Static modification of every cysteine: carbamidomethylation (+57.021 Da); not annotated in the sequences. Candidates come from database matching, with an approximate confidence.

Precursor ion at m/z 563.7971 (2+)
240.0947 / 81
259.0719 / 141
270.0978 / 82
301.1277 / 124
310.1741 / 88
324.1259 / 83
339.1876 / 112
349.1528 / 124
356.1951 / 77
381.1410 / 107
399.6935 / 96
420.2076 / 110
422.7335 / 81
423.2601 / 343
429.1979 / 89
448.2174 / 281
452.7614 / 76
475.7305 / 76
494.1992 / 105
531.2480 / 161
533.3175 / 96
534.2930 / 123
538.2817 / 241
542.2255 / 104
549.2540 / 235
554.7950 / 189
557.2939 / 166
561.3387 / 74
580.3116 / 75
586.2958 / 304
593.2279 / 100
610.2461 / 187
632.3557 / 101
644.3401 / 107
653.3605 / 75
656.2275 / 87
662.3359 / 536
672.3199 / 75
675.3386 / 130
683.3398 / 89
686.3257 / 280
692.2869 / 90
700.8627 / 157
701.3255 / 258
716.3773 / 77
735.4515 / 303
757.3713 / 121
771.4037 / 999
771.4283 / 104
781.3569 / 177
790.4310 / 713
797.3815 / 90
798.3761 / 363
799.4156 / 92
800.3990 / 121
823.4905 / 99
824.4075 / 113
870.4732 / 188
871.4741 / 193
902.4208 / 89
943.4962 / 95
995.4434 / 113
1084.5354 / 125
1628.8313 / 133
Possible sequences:
1. QQVGYQIYK - 0.99
Formula: C52H79N13O15
Precursor mass error: -2.0 ppm
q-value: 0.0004
From protein: Intermembrane lipid transfer protein vps1302 (vps1302, O42926)
Protein positions: 2682-2690
Stretches of unproven order: G4-Q6, Y8-K9
Matched peaks:
240.0947 → b2-NH3
310.1741 → y2
349.1528 → int. GYQ
356.1951 → b3
423.2601 → y3
448.2174 → int. QVGY
534.2930 → y4-NH3
554.7950 → prec-H2O^2
686.3257 → b6-H2O
771.4037 → y6
799.4156 → b7-H2O
800.3990 → b7-NH3
870.4732 → y7
871.4741 → y7 isotope

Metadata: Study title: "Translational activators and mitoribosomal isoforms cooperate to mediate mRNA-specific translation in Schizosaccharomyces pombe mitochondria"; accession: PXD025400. Taxonomy: Schizosaccharomyces pombe 927. Sample conditions: material: mitochondria; extract: anti-cMyc immunoprecipitate. The digest was prepared with trypsin. The peptides were measured on timsTOF Pro.